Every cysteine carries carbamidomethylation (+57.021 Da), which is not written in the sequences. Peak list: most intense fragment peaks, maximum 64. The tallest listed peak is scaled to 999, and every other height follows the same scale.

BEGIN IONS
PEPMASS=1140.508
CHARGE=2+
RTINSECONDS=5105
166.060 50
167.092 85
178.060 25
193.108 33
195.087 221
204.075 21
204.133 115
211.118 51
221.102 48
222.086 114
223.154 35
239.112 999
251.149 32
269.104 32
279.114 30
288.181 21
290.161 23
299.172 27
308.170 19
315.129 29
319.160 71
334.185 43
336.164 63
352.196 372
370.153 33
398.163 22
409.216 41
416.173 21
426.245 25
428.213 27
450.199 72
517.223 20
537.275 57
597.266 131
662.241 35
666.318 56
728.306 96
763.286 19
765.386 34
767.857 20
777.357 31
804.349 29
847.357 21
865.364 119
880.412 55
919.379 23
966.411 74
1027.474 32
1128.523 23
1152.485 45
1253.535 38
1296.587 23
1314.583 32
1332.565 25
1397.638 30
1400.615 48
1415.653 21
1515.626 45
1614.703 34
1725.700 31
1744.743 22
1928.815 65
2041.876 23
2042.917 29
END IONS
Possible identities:
1. THIGQEVDFTWTHMFMDGK (high)
Modified residues: none
Matched intensity: 76%
Cleavages seen: 16 of 18
Species: Nitrospira moscoviensis
Precursor neutral mass: 2279.001 Da
Stretches of unproven order: T1-H2, G18-K19
Fragment matches:
- b2, 239.112
- b3, 352.196
- y5, 597.266
- y7, 865.364
- y2, 204.133
- y6, 728.306
- y8, 966.411
- y4, 450.199
- y3, 319.160
- y16, 1928.815
- b5, 537.275
- b6, 666.318
- b8, 880.412
- a2, 211.118
- b2-H2O, 221.102
- y11, 1400.615
- y9, 1152.485
- y12, 1515.626
- b3-H2O, 334.185
- b4, 409.216
- y10, 1253.535
- internal HI-CO, 223.154
- b7, 765.386
- y13, 1614.703
- internal THM, 370.153
- b9, 1027.474
- internal HI, 251.149
- internal HM, 269.104
- internal MF, 279.114
- b12-H2O, 1397.638
- internal GQE, 315.129
- internal IGQE, 428.213
- internal IGQ, 299.172
- b11-H2O, 1296.587
- b10, 1128.523
- b12, 1415.653
- y7-H2O, 847.357
- internal HMF, 416.173
- internal THMF, 517.223
- b13-H2O²⁺, 767.857
- internal HIG, 308.170

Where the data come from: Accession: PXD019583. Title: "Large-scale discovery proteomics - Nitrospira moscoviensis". The material is from Nitrospira moscoviensis. Conditions of this sample: run type: fraction series; strain: M-1; genome: NZ_CP011801.1; material: cells; medium: NOB mineral salts medium with nitrite; setting: membrane bioreactor, steady state; extract: soluble protein fraction, high pH reversed-phase fractionated; fraction: high pH fraction 8. The digestion used trypsin. The spectra were recorded on Q Exactive.